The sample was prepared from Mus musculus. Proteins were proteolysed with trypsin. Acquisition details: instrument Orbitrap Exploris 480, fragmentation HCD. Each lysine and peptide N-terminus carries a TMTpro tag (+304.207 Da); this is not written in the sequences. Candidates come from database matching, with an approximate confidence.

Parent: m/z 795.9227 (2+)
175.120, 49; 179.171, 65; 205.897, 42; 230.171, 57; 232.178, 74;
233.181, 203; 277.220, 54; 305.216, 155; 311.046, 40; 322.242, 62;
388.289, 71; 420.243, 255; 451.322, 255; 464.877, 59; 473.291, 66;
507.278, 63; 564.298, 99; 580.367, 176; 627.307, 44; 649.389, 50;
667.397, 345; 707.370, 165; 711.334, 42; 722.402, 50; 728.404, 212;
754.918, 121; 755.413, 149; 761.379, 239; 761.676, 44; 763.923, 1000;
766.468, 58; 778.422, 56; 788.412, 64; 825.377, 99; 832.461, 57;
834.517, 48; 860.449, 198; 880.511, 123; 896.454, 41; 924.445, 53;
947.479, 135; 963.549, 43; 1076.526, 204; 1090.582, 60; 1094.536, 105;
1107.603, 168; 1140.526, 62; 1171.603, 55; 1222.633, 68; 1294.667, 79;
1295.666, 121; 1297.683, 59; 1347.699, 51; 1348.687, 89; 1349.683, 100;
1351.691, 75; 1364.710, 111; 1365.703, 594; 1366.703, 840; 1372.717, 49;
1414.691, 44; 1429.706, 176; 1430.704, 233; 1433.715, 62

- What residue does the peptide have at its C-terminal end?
  K, lysine.

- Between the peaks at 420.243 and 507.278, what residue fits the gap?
  The observed gap, 87.035, agrees with the residue mass of serine (S), 87.032.

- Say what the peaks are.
  451.322 [y1], 580.367 [y2], 667.397 [y3], 766.468 [y4], 880.511 [y5], 1171.603 [y8], 420.243 [b1], 507.278 [b2], 564.298 [b3], 711.334 [b4], 825.377 [b5], 924.445 [b6], 1140.526 [b8], 649.389 [y3-H2O], 963.549 [y6-CH4SO], 1107.603 [y8-CH4SO], 761.379 [b5-CH4SO], 860.449 [b6-CH4SO], 947.479 [b7-CH4SO], 1076.526 [b8-CH4SO], 896.454 [a6], 763.923 [precursor-CH4SO^2], 305.216 [whole tag]

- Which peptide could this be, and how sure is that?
  DSGM[Oxidation]NVSEK
Probability correct: 0.99